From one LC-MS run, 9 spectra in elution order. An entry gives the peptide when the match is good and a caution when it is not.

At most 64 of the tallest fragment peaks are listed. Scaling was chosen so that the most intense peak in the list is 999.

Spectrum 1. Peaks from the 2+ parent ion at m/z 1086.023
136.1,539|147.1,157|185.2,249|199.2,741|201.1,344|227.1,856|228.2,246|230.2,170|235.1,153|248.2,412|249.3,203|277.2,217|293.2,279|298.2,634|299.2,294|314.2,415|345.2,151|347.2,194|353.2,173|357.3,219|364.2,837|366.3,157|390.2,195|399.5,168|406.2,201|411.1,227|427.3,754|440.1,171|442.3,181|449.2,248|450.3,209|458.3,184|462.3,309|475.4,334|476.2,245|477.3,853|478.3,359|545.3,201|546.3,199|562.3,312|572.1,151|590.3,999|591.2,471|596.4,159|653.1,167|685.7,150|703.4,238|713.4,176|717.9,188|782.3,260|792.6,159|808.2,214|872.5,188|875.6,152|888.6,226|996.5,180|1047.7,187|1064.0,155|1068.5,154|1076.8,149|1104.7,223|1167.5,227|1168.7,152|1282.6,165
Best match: IIAEYINAN[Deamidated]GNGM[Oxidation]TTDQVTK at M+1 (toss-up, 55%); IIAEYINANGN[Deamidated]GM[Oxidation]TTDQVTK at M+1 (long shot, 35%); something else (long shot, 10%)
Peak labels, assuming the first: 136.1 imm. Y; 147.1 y1; 199.2 a2; 227.1 b2; 248.2 y2; 298.2 b3; 347.2 y3; 427.3 b4; 458.3 y4-NH3; 475.4 y4; 562.3 a5; 590.3 y5 or b5; 703.4 b6; 872.5 y16(2+); 888.6 b8; 996.5 y9; 1167.5 y11; 1282.6 y12

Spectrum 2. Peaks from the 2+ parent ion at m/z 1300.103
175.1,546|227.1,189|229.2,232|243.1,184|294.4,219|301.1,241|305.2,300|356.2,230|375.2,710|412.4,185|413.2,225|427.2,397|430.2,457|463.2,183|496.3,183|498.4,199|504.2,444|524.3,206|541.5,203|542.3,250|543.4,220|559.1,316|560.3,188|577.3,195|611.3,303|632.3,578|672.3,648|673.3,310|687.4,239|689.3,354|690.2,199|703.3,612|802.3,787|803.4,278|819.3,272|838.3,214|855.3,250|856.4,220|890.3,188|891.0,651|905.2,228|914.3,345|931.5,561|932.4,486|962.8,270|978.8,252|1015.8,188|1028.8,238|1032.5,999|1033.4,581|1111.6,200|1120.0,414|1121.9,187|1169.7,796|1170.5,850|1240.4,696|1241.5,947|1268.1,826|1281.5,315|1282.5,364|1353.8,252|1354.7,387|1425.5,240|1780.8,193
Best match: IENGEEM[Oxidation]PEEAIAHTEVAQESIR at M+1 (near certain, 98%)
PTMs: oxidation on M7
Formula: C107H172N30O43S
Peak labels: 175.1 y1; 243.1 b2; 375.2 y3; 504.2 y4; 632.3 y5; 672.3 b6; 673.3 b6 13C; 703.3 y6; 802.3 b7-NH3 or y7; 819.3 b7; 931.5 y8; 1028.8 y18(2+); 1032.5 y9; 1033.4 y9 13C; 1169.7 y10; 1240.4 y11; 1353.8 y12

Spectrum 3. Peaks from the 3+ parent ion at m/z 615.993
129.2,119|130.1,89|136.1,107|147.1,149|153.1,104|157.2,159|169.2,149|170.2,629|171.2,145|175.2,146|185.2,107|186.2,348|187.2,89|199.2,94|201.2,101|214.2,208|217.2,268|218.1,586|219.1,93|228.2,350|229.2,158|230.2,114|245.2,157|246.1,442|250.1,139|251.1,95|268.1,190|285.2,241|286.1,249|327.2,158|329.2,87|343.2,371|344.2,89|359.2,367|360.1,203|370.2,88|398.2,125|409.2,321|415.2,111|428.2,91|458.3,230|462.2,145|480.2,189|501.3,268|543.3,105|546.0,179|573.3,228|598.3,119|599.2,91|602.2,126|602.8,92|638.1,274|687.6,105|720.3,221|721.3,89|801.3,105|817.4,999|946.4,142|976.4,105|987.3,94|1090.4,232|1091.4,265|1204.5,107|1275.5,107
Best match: NMINVALNN[Ammonia-loss]GTLQHPVK (long shot, 35%); NMINVALN[Ammonia-loss]NGTLQHPVK (long shot, 20%); NMINVALNNGTLQ[Ammonia-loss]HPVK (long shot, 15%); something else (long shot, 30%)
Too few site-determining ions to place the modification firmly.
Peak labels, assuming the first: 147.1 y1; 218.1 a2; 228.2 y2-H2O; 246.1 y2; 343.2 y3; 359.2 b3; 480.2 y4; 546.0 y10(2+); 602.2 y11(2+); 638.1 y12(2+); 687.6 y13(2+); 801.3 b15(2+) or y15(2+); 976.4 y9

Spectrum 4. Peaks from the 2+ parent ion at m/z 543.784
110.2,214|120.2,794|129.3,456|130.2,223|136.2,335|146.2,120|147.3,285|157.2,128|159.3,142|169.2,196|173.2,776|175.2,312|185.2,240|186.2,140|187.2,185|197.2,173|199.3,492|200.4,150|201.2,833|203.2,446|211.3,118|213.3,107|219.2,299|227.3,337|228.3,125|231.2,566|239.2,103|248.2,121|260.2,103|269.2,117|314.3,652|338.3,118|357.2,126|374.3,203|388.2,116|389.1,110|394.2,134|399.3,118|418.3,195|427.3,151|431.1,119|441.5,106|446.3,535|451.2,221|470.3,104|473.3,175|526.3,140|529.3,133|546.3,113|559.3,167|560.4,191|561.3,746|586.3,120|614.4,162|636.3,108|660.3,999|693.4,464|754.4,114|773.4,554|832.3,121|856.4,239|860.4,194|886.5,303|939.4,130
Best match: unidentified

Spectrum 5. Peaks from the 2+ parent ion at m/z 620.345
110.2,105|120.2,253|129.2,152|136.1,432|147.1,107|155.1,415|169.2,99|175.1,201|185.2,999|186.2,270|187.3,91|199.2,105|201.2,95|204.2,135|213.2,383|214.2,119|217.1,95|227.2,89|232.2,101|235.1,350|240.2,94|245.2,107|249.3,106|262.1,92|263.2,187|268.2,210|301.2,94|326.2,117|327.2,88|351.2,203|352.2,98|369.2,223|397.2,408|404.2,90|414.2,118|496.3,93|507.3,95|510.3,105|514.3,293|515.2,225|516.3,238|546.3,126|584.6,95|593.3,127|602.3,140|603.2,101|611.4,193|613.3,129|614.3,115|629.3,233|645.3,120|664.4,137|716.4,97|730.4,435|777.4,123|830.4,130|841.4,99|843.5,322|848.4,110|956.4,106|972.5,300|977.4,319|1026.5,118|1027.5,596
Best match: [Delta:H(2)C(2)]-AGIELTLFHGR (likely, 80%); something else (long shot, 20%)
Peak labels: 110.2 imm. H; 120.2 imm. F; 155.1 b2; 175.1 y1; 232.2 y2; 240.2 a3; 268.2 b3; 351.2 y3-H2O; 369.2 y3; 397.2 b4; 510.3 b5; 516.3 y4; 593.3 b6-H2O; 629.3 y5; 730.4 y6; 843.5 y7; 972.5 y8

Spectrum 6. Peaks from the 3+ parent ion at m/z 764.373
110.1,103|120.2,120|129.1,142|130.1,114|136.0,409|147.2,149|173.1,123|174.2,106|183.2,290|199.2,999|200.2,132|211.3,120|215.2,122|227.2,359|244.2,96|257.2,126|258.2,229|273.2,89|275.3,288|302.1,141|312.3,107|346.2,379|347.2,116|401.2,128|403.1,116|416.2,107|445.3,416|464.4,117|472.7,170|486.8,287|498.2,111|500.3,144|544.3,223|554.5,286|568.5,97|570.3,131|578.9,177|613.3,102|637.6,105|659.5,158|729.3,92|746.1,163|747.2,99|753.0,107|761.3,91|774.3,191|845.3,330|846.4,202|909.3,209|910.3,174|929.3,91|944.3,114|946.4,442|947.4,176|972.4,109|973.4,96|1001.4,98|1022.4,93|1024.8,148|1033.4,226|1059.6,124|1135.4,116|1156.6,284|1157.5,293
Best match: LLW[Dioxidation]M[Oxidation]QDHYPLTADDVVAQK (very likely, 85%); something else (long shot, 15%)
PTMs: dioxidation on W3 and oxidation on M4
Formula: C102H155N25O33S
Peak labels: 110.1 imm. H; 129.1 y1-H2O; 136.0 imm. Y; 147.2 y1; 199.2 a2; 227.2 b2; 257.2 y2-H2O; 258.2 y2-NH3; 275.3 y2; 346.2 y3; 445.3 y4; 544.3 y5; 568.5 b8(2+); 578.9 y11(2+); 659.5 y6; 729.3 y13(2+); 774.3 y7; 845.3 y8; 846.4 y8 13C; 946.4 y9; 947.4 y9 13C; 972.4 b7; 1033.4 y17(2+); 1059.6 y10; 1135.4 b8; 1156.6 y11

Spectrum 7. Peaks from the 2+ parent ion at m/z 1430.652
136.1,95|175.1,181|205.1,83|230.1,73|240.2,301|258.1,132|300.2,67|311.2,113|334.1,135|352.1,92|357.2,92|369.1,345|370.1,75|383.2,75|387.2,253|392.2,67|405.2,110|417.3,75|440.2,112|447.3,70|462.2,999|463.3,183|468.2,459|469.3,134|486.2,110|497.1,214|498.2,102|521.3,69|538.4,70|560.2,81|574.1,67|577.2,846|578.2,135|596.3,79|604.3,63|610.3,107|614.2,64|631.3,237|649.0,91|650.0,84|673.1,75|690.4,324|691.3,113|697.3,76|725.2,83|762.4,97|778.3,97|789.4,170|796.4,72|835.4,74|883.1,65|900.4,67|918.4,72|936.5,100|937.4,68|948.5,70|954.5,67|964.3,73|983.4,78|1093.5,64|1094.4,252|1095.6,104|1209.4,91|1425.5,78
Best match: EQEVYM[Oxidation]GEIPLMTDNGTFVIN[Deamidated]GTER (likely, 80%); EQEVYMGEIPLM[Oxidation]TDNGTFVIN[Deamidated]GTER (long shot, 15%)
Too few site-determining ions to place the modification firmly.
Peak labels, assuming the first: 136.1 imm. Y; 175.1 y1; 230.1 a2; 240.2 b2-H2O; 258.1 b2; 369.1 b3-H2O; 387.2 b3 or y3-H2O; 405.2 y3; 462.2 y4; 463.3 y4 13C; 468.2 b4-H2O; 486.2 b4; 560.2 y5-NH3; 577.2 y5; 578.2 y5 13C; 631.3 b5-H2O; 690.4 y6; 691.3 y6 13C; 778.3 b6-H2O; 789.4 y7; 796.4 b6; 835.4 b7-H2O; 936.5 y8; 937.4 y8 13C; 954.5 a8; 964.3 b8-H2O

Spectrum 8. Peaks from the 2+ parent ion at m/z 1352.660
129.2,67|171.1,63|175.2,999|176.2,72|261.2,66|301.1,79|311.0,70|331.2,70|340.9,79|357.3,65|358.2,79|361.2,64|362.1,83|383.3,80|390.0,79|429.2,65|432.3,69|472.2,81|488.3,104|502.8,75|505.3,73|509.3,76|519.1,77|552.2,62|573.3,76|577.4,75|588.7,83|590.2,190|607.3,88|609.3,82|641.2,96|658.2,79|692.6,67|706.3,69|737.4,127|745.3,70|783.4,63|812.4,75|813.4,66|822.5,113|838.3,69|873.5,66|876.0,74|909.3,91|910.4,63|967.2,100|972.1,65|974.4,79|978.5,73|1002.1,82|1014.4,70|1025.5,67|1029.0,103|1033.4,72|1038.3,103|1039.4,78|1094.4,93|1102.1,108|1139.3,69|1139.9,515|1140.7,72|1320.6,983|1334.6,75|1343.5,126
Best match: M[Oxidation]YDYLRDELPALIQTQFNVSDR at M+1 (very likely, 90%)
PTMs: oxidation on M1
Formula: C119H183N31O39S
Peak labels: 175.2 y1; 311.0 b2; 573.3 y5-NH3; 590.2 y5; 737.4 y6; 1094.4 y9; 1102.1 b8; 1139.9 y19(2+); 1320.6 y11

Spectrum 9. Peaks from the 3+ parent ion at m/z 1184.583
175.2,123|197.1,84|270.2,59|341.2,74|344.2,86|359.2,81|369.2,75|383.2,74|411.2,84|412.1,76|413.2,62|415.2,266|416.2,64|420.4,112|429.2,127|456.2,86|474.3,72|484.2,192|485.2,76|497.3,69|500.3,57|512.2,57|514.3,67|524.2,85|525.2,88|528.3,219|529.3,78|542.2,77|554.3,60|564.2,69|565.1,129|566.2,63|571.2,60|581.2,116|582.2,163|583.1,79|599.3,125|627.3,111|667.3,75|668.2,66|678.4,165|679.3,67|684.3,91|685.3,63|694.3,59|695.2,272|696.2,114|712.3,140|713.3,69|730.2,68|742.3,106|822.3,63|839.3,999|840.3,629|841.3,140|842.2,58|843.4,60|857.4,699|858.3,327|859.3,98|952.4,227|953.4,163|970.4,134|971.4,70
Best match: no confident match

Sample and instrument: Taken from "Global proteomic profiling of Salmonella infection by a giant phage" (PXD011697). Sample: Salmonella phage SPN3US. Experimental condition: material: cells; medium: M9CA medium with glucose. Enzymatic digestion was performed using trypsin. The mass spectrometer used for acquisition was Orbitrap Fusion Lumos. Fragment tolerance: 0.5 m/z.